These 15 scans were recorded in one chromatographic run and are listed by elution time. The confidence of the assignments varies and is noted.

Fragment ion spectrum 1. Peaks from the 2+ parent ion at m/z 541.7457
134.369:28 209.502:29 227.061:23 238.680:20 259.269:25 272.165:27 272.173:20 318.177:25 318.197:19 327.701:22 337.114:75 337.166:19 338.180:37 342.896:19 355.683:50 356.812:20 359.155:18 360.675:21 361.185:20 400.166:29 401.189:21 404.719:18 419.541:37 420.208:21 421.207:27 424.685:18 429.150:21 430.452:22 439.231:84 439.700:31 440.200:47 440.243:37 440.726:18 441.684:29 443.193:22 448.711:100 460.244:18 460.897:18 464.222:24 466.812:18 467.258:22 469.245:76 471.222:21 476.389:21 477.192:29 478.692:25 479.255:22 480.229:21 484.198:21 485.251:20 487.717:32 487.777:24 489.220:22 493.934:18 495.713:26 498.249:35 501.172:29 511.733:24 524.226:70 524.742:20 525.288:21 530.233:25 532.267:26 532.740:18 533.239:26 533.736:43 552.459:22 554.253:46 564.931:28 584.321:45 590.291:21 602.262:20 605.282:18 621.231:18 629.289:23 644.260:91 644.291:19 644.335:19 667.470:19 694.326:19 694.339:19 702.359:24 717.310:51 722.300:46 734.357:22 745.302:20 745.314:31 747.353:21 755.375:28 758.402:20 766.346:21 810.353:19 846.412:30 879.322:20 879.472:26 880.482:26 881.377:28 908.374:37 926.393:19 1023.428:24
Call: GEADRDTYR
How sure: leaning, 65%
Other contenders: none
Annotation:
y7^2: 448.711
b6: 644.260
y3: 439.231
a7: 717.310
y5^2: 355.683
y7-NH3^2: 440.200
y4: 554.253
y2: 338.180
b8: 908.374
b7: 745.314
parent-NH3^2: 533.239
parent-H2O^2: 532.740

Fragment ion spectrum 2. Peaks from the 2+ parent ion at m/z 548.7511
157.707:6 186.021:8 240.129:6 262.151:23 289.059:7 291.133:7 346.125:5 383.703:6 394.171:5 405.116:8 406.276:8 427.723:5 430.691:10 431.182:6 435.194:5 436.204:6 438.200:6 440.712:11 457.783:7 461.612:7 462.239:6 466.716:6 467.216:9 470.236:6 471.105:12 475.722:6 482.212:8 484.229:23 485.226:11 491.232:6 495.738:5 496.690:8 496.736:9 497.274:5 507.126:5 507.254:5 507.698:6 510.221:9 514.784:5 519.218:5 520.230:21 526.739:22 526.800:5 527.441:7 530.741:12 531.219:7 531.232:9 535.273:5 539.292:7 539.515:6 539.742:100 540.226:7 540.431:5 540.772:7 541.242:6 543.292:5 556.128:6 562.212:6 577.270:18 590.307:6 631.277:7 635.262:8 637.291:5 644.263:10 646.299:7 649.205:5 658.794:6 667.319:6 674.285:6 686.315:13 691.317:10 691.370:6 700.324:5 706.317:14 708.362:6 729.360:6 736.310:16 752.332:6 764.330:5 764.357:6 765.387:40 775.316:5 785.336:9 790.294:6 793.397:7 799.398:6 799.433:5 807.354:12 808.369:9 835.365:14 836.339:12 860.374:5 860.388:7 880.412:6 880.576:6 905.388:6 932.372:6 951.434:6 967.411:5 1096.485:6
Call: [Carbamidomethyl]-RFTDEESR
How sure: doubtful, 35%
Other contenders: none
Annotation:
parent-H2O^2: 539.742
y2: 262.151
y4: 520.230
b4: 577.270
y6: 736.310
b6: 835.365
b5: 706.317
y5: 635.262
b3: 462.239
int TDE: 346.125

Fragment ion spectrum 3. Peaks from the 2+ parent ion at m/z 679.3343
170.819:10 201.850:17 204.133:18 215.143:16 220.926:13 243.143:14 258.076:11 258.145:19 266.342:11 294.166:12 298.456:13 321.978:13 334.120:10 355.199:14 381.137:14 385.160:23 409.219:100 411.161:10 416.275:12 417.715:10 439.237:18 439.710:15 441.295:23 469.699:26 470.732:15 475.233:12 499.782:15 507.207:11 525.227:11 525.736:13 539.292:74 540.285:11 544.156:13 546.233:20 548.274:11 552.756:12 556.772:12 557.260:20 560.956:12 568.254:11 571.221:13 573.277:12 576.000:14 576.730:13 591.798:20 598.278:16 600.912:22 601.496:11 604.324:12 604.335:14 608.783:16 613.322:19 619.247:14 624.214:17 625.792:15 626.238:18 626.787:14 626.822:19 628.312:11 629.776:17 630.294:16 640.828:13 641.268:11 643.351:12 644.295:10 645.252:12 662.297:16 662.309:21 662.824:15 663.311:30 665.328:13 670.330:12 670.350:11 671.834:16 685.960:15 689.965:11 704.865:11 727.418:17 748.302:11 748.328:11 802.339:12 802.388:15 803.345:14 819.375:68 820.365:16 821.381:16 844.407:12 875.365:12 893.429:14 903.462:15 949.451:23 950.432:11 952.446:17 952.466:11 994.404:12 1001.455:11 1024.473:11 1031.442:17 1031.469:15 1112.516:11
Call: [Carbamidomethyl]-RLPDAHSDYAR
How sure: tentative, 50%
Other contenders: none
Annotation:
y3: 409.219
b4: 539.292
y7: 819.375
b8: 949.451
y9: 1031.442
b8^2: 475.233
parent-H2O^2: 670.330
y7-NH3: 802.339
y6: 748.328
b9: 1112.516
int DAHS: 411.161
b7^2: 417.715

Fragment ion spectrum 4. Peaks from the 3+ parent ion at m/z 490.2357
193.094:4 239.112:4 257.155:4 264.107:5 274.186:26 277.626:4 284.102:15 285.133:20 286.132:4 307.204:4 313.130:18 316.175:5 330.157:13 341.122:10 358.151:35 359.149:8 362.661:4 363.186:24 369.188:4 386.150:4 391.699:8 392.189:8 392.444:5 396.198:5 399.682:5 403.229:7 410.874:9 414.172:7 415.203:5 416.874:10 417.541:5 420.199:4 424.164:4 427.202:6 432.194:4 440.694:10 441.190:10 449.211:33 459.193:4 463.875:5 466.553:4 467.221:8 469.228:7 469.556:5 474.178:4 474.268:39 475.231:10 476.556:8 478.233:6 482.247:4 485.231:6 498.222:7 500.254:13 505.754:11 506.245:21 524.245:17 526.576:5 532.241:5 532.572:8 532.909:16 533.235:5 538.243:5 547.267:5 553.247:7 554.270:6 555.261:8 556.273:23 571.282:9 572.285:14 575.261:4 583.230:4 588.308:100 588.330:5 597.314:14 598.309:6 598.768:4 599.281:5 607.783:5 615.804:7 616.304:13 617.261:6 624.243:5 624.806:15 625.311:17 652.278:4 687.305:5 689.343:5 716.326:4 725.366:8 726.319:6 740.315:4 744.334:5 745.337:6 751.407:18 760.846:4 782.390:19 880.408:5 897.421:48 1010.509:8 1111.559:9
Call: unknown

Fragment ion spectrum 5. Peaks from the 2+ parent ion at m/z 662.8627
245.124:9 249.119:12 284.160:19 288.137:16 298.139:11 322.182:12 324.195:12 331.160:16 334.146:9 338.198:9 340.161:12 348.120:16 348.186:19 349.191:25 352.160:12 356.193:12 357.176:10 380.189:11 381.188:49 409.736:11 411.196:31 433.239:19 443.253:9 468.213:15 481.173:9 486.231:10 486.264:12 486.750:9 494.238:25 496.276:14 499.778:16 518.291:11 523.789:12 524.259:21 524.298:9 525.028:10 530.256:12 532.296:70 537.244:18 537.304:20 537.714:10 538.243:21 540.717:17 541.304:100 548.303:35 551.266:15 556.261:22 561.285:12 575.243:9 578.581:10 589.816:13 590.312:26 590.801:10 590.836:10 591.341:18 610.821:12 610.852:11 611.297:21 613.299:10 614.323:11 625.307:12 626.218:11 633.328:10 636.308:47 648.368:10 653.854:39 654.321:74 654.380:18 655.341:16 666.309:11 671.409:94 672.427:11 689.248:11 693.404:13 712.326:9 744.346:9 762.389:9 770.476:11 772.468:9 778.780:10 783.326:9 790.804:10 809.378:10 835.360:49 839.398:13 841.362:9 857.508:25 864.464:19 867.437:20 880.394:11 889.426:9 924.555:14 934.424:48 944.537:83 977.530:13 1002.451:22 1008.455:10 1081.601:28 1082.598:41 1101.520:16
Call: [Carbamidomethyl]-SVHSSVPLLNSK
How sure: fairly confident, 85%
Other contenders: none
Matched intensity: 42% | Bonds covered: 9 of 11 | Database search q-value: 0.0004 | Protein: Acetyl-CoA carboxylase 1 (ACACA, Q13085) | Protein's organism: Homo sapiens
Annotation:
y10^2: 541.304
y6: 671.409
y9: 944.537
b6: 654.321
y10-H2O^2: 532.296
b3: 381.188
b6-H2O: 636.308
parent-H2O^2: 653.854
int VHSS: 411.196
y10: 1081.601
y8: 857.508
y3: 348.186
b8: 864.464
int SVP: 284.160
b5-H2O: 537.244
y6-NH3: 654.380
y3-NH3: 331.160
b4: 468.213
b9: 977.530
b11^2: 589.816
y7: 770.476
y11^2: 590.836
y4-H2O: 443.253

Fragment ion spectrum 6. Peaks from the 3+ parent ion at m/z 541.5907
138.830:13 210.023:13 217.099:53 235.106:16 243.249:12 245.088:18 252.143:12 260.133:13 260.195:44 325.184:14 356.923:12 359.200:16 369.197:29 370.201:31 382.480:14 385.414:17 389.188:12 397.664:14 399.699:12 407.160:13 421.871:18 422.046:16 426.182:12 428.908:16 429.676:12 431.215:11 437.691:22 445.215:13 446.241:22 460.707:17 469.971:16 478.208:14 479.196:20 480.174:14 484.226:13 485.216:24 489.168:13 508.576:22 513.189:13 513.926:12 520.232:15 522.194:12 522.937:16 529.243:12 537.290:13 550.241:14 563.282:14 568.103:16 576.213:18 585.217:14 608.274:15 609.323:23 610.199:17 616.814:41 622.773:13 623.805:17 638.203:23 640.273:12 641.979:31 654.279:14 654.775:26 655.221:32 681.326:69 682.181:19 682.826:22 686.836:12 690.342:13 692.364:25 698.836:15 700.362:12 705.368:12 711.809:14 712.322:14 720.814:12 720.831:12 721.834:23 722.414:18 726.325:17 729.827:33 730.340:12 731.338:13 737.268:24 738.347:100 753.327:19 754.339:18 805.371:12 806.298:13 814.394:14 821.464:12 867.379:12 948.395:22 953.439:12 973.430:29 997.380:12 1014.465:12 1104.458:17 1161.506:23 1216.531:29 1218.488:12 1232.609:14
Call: FNEC[Carbamidomethyl]GH[Carbamidomethyl]VLYADIK
How sure: tentative, 60%
Other contenders: none
Annotation:
y12^2: 738.347
y11^2: 681.326
y2: 260.195
y10^2: 616.814
b12-H2O^2: 729.827
y5: 609.323
b2-NH3: 245.088
y6: 722.414
y10: 1232.609
y7: 821.464
b8: 1014.465

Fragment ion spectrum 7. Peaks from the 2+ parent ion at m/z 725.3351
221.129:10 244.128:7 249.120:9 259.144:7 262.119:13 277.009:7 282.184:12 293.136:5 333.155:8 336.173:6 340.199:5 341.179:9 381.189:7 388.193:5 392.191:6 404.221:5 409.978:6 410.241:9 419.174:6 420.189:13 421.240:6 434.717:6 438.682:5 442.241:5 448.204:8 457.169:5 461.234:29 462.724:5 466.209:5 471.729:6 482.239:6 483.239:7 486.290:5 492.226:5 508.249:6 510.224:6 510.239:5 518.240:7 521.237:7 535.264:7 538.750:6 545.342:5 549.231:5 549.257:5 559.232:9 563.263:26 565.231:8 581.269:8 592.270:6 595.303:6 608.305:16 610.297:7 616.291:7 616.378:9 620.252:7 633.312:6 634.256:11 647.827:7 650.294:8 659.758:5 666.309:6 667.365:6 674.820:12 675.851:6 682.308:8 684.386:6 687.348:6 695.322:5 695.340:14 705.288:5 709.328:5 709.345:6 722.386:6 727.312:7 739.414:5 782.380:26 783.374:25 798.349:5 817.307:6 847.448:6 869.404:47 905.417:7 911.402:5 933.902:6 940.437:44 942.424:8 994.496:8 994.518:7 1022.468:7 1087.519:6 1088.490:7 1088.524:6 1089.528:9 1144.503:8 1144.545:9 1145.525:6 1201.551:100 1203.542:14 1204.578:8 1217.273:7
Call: TFGGFASSSFGEQK
How sure: confident, 99%
Other contenders: none
Matched intensity: 45% | Bonds covered: 11 of 13 | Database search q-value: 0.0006 | Protein: Nuclear pore complex protein Nup214 (NUP214, P35658) | Protein's organism: Homo sapiens
Annotation:
y12: 1201.551
y8: 869.404
y9: 940.437
y4: 461.234
y7: 782.380
b6-H2O: 563.263
y5: 608.305
y6: 695.340
int FGG: 262.119
y13^2: 674.820
a2: 221.129
y11: 1144.545
b2: 249.120
b7-H2O: 650.294
int GGFA: 333.155
b6: 581.269
y10-H2O^2: 535.264
y12-H2O^2: 592.270
y10 M+1: 1088.524
a5: 482.239
y10: 1087.519
y13-NH3^2: 666.309
b5-H2O: 492.226
y3: 404.221
b5: 510.239

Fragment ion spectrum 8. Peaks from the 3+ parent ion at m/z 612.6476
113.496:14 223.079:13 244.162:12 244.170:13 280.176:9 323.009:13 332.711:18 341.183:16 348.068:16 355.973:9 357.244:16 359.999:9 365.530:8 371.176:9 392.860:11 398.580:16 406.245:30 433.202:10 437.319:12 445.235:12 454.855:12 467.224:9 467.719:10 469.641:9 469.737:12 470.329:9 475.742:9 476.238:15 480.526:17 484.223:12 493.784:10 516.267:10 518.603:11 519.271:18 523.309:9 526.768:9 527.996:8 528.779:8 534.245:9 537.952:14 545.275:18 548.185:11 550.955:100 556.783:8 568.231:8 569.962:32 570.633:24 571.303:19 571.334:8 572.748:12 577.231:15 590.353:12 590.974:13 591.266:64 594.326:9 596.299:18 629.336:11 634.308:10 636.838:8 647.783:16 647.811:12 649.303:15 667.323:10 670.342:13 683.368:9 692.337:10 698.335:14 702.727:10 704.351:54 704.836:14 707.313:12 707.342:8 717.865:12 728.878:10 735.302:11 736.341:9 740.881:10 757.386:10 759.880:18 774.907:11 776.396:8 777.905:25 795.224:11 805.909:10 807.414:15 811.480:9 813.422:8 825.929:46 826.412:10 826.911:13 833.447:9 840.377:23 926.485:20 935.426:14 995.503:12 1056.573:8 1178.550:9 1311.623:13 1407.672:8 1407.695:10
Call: [Carbamidomethyl]-GAPPSSNIEDFHGLLPK
How sure: doubtful, 15%
Other contenders: GAPPSSNIED[Carbamidomethyl]FHGLLPK [doubtful, 10%]; GAPPSSNIE[Carbamidomethyl]DFHGLLPK [doubtful, 10%]
Too few site-determining ions to place the modification firmly.
Annotation under the best match:
y15^3: 550.955
y15^2: 825.929
y7^2: 406.245
y6^2: 332.711
y9-H2O^2: 519.271
y3: 357.244
y2: 244.162
y14^3: 518.603
y13^2: 728.878
y7: 811.480
b5: 467.224
y4: 470.329

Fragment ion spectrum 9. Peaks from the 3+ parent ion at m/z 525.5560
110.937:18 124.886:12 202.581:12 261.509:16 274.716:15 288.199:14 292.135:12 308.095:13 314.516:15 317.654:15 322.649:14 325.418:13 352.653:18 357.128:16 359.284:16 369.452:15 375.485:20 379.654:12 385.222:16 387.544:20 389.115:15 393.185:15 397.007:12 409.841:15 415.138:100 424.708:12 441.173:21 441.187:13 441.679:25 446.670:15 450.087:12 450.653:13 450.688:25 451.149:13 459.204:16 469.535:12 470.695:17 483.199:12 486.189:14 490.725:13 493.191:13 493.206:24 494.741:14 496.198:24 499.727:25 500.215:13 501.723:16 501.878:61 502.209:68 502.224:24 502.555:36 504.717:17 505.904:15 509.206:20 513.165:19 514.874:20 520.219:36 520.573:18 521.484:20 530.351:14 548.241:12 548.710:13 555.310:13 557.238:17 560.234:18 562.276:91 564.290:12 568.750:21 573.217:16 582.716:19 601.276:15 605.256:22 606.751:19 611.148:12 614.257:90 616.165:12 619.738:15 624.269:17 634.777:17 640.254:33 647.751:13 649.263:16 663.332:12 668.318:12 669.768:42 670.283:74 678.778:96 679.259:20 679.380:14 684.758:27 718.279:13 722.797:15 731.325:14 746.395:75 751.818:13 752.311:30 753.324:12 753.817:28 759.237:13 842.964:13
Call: AFENDVDALC[Carbamidomethyl]NLR + a calcium ion in place of two protons (+37.947 Da) (site open)
How sure: fairly confident, 90%
Other contenders: none
Protein: Propionyl-CoA carboxylase beta chain, mitochondrial (PCCB, P05166) | Protein's organism: Homo sapiens
Annotation:
y11^2: 678.778
y4: 562.276
y10^2: 614.257
y6: 746.395
y12^3 M+1: 502.209
y12^3: 501.878
y11-H2O^2: 669.768
y12^2: 752.311
y7-NH3^2: 441.679
y8^2: 499.727
y10-H2O^2: 605.256
y9^2: 557.238
y3-NH3: 385.222
y10^3: 409.841
y2: 288.199
y7-H2O^2: 441.187

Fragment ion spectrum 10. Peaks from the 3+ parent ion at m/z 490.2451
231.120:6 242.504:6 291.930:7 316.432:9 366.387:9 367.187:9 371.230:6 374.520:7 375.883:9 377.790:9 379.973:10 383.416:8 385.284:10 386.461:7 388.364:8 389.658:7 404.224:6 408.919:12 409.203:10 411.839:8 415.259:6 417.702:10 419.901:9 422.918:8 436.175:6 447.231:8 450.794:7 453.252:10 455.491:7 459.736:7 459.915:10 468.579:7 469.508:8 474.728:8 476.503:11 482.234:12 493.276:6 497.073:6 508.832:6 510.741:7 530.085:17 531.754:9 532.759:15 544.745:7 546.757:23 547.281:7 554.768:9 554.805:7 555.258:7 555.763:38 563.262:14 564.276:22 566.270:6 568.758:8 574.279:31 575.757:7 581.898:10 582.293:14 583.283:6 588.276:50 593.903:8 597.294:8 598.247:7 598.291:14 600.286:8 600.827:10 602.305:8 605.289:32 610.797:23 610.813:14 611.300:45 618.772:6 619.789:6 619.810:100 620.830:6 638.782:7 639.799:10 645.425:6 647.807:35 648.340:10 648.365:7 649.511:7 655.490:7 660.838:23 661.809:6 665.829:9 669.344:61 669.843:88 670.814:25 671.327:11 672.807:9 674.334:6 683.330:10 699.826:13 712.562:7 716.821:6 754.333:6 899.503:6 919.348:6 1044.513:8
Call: no reliable match

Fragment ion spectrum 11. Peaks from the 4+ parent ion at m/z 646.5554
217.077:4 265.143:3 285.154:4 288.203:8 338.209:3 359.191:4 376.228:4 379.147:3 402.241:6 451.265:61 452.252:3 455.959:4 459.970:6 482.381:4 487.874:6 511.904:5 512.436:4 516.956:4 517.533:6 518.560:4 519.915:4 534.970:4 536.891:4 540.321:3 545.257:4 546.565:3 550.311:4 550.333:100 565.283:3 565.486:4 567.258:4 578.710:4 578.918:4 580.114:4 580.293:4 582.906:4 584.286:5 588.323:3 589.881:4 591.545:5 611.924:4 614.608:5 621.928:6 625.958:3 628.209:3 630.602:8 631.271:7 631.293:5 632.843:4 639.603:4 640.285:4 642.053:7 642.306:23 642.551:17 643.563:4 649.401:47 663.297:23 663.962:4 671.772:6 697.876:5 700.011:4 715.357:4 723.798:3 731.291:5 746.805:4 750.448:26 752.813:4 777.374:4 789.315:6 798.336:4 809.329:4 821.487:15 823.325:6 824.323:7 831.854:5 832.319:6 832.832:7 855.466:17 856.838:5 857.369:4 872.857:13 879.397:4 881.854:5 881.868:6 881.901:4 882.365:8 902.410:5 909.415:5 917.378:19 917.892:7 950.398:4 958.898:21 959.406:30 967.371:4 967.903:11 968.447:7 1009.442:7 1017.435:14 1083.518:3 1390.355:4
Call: SENLGQGDKPDYFSSVATVVYLR with a calcium ion in place of two protons (+37.947 Da); the site is not settled
How sure: tentative, 40%
Other contenders: none
Annotation:
y4: 550.333
y3: 451.265
y5: 649.401
b18-NH3^2: 959.406
y6: 750.448
parent-NH3^4: 642.306
b18-H2O^2: 958.898
b17^2: 917.378
parent-NH3^4 M+1: 642.551
y7: 821.487
b19^2: 1017.435
b16-H2O^2: 872.857
b18^2: 967.903
b16^2 M+1: 882.365
y2: 288.203
parent-H2O^4: 642.053
b15-H2O^2: 823.325
b16^2: 881.868
y7-H2O^2: 402.241
b15^2: 832.319
b12^2: 671.772
int SVAT: 359.191
int NLG: 285.154
b9: 967.371

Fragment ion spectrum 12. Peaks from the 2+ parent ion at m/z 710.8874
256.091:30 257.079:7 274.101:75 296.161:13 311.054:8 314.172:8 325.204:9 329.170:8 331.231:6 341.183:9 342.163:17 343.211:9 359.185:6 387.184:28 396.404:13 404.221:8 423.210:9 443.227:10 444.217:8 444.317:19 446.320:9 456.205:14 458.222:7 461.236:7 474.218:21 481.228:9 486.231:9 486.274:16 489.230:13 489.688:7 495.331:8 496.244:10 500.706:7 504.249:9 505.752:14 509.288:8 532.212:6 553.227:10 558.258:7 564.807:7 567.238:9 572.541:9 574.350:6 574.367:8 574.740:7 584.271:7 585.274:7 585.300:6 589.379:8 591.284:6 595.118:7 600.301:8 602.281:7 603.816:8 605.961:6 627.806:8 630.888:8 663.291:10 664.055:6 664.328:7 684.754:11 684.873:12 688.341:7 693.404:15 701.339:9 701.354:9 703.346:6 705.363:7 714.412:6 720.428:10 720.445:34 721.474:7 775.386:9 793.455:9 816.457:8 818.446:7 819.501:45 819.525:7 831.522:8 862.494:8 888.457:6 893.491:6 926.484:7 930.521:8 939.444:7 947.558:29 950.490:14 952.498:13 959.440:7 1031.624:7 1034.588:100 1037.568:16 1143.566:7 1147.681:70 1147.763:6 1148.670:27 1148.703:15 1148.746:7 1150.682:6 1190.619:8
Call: [Carbamidomethyl]-SEISQVFEIALK
How sure: leaning, 70%
Other contenders: none
Annotation:
y9: 1034.588
b2: 274.101
y10: 1147.681
y7: 819.501
b2-H2O: 256.091
y8: 947.558
b3: 387.184
b4: 474.218
y4: 444.317
b4-H2O: 456.205
int EIA-H2O: 296.161
y6: 720.428
b6: 701.339
y9-NH3^2: 509.288
y8-NH3: 930.521
int EIA: 314.172
b5-H2O: 584.271
int FEIA: 461.236
b5: 602.281
b8-H2O: 959.440
int EISQ: 458.222
b10-H2O: 1143.566
y3: 331.231
y10^2: 574.350

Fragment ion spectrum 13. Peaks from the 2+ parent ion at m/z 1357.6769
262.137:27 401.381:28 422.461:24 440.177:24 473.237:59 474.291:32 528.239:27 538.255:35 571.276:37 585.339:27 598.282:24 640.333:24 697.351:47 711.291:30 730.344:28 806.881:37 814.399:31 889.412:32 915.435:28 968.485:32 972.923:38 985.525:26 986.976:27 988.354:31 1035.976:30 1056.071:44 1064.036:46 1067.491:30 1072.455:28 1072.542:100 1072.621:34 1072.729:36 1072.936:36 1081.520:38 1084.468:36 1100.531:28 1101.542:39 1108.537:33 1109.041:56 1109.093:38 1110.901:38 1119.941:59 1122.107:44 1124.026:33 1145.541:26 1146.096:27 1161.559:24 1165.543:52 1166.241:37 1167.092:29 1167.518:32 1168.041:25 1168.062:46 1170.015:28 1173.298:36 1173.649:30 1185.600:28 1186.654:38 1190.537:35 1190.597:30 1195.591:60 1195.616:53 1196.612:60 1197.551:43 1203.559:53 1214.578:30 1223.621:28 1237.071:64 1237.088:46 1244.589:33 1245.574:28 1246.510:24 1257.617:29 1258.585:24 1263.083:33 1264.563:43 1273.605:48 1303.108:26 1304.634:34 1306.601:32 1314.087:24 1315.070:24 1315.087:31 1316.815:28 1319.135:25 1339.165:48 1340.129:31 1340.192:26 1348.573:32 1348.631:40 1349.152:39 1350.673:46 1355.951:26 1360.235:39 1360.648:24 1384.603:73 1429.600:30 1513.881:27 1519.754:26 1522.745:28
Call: MERAVEPWGPDLHRPEEREPQR
How sure: doubtful, 20%
Other contenders: GVDLDAPGSINGVPLLEVDLDSFEDK [doubtful, 20%]
The evidence is split between these peptides.
Annotation under the best match:
y9: 1196.612
b20-H2O^2: 1197.551
parent-NH3^2: 1349.152

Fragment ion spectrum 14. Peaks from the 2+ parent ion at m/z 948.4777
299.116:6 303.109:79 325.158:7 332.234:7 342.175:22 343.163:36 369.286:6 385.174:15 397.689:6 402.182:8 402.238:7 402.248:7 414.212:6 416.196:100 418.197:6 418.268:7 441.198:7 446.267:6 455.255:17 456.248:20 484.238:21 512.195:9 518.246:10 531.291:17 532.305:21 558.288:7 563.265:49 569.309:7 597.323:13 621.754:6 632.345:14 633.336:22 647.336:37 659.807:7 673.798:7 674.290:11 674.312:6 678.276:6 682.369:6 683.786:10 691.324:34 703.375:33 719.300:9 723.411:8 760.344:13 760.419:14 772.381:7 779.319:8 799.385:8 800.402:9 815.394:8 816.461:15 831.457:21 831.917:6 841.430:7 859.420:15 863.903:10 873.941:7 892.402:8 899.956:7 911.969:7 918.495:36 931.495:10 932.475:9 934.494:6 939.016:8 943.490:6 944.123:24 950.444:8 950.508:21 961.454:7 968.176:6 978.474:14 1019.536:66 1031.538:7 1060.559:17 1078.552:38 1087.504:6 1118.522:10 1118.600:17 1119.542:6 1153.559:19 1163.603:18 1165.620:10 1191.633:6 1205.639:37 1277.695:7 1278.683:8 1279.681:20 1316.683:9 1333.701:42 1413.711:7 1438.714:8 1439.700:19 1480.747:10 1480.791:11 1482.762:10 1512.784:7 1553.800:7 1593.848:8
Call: [Carbamidomethyl]-MNLFQSVTSALDNSLAK
How sure: leaning, 75%
Other contenders: none
Annotation:
b3: 416.196
b2: 303.109
y10: 1019.536
b4: 563.265
y13: 1333.701
y12: 1205.639
y6: 647.336
int LDN: 343.163
y9: 918.495
b5: 691.324
y8: 831.457
y5: 532.305
y11: 1118.600
b7-H2O: 859.420
y7: 760.419
b8: 978.474
b6-H2O: 760.344
b5-NH3: 674.290
b10-H2O: 1118.522
y15: 1593.848
b8-NH3: 961.454
y4: 418.268

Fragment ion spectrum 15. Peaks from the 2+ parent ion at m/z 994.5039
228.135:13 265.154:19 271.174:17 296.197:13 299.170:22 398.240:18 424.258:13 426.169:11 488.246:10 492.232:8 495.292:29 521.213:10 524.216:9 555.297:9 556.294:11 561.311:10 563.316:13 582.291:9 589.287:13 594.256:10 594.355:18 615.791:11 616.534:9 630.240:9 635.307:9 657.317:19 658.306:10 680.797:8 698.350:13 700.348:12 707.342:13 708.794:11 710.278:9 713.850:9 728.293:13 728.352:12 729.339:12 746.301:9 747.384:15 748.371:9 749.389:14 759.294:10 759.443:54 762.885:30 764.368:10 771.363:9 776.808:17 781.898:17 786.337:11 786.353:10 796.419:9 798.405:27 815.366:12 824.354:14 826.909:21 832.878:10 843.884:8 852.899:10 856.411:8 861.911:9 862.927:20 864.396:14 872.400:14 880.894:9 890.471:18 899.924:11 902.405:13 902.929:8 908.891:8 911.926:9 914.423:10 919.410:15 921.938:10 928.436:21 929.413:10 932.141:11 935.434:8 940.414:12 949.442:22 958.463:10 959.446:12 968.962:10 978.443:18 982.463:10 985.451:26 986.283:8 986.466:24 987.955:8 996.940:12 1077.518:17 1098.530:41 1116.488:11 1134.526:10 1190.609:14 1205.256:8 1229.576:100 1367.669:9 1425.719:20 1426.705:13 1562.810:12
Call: ILDDEAAQELMPVVAGAVF
How sure: fairly confident, 90%
Other contenders: none
Matched intensity: 29% | Bonds covered: 8 of 18 | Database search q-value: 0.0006 | Protein: Nuclear pore complex protein Nup205 (NUP205, Q92621) | Protein's organism: Homo sapiens | Cleavage: one end was not made by the enzyme
Annotation:
b11: 1229.576
y8: 759.443
b10: 1098.530
int PVVAGA: 495.292
b9: 985.451
int VAGA: 299.170
b13: 1425.719
y2: 265.154
b6: 657.317
y9: 890.471
int VAG: 228.135
int PVVAG: 424.258
int PVV: 296.197
y6: 563.316
b7: 728.352
b8: 856.411

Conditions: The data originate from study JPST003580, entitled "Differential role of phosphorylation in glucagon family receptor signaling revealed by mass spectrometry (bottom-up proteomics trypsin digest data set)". The sample was prepared from Homo sapiens. Recorded for this sample: strain: FreeStyle 293-F; material: cells; treatment: biotinylated GCGR antagonist; dose: 1 µM; time: 10 min. Peptides were generated by digestion with trypsin.